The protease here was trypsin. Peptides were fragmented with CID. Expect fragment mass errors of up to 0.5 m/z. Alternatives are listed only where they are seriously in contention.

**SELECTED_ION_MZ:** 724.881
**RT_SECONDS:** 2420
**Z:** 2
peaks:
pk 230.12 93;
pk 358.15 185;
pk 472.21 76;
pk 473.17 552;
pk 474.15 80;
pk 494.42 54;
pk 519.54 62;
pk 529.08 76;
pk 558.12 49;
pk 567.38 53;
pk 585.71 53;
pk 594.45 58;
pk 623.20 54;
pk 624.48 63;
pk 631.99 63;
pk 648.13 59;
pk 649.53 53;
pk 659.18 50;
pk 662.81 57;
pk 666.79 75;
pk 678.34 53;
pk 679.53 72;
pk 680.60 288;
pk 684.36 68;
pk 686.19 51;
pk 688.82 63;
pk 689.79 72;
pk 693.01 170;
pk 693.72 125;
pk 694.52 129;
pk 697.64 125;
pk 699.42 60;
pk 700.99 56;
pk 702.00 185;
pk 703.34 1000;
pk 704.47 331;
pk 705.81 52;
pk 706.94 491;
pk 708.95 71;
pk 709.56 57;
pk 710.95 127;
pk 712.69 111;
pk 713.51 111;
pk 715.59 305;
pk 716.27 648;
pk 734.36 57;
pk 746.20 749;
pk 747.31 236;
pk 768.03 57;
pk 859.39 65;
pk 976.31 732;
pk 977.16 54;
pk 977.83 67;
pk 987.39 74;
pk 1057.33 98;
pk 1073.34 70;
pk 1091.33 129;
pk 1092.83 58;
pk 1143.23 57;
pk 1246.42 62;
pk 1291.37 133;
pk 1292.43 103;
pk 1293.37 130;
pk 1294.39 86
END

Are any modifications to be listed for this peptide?
Yes, it has a TMT 6/10/11-plex tag on the N-terminus.

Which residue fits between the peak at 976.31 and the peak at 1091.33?
It works out to 115.02, which fits aspartate (D) (residue mass 115.03).

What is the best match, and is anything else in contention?
(tmt)-QDGTDLQSSLR
Reliability: firm

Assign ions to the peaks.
{"b1": 358.15, "b2": 473.17, "b2 M+1": 474.15, "y6-NH3": 686.19, "y6": 703.34, "y6 M+1": 704.47, "parent-H2O 2+": 715.59, "b5": 746.20, "b5 M+1": 747.31, "b6": 859.39, "y9": 976.31, "y9 M+1": 977.16, "b7": 987.39, "b8-NH3": 1057.33, "y10-H2O": 1073.34, "y10": 1091.33}

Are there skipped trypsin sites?
Count: 0.

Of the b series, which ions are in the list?
b1, b2, b5, b6 and b7.

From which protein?
Pericentrin (Pcnt, P48725, Mus musculus), residues 2662 to 2672.